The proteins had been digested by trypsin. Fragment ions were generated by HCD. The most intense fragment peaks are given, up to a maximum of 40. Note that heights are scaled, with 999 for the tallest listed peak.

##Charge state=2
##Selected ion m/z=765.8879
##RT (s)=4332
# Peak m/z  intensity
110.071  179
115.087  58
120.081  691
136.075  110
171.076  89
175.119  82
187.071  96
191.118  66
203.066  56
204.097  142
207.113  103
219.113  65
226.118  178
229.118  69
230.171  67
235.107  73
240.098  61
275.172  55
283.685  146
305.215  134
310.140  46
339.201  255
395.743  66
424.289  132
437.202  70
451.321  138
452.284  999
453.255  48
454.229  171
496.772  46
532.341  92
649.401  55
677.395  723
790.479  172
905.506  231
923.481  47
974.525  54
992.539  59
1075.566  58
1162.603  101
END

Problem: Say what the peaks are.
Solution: {"y2 +AN": 204.097, "b1 +[TMTpro]-F": 452.284, "b3 +PQ": 677.395, "b4 +L": 790.479, "b5 +D": 905.506, "b6 +S": 992.539, "y2-NH3": 187.071, "b6-H2O": 974.525, "b8-H2O": 1162.603, "a1": 424.289, "a3": 649.401, "internal-FA-CO": 191.118, "internal-DS": 203.066, "internal-SF-CO": 207.113, "internal-FA": 219.113, "internal-PQ": 226.118, "internal-LD": 229.118, "internal-SF": 235.107, "internal-PQL": 339.201, "internal-PQLD": 454.229, "imm(F)": 120.081, "tag ion": 305.215}

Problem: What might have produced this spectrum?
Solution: [TMTpro]-FPQLDSTSFAN
Match confidence: 99%

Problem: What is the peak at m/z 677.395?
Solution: The identity of the m/z 677.395 peak is b3: the first 3 residues (FPQ), charge 1+.

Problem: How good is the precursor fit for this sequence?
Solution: Compared with the calculated m/z (765.8916), the error amounts to -4.8 ppm.

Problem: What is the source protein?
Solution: Fatty acid synthase (FASN, P49327), residues 1712 to 1722.

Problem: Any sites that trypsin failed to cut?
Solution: No, none.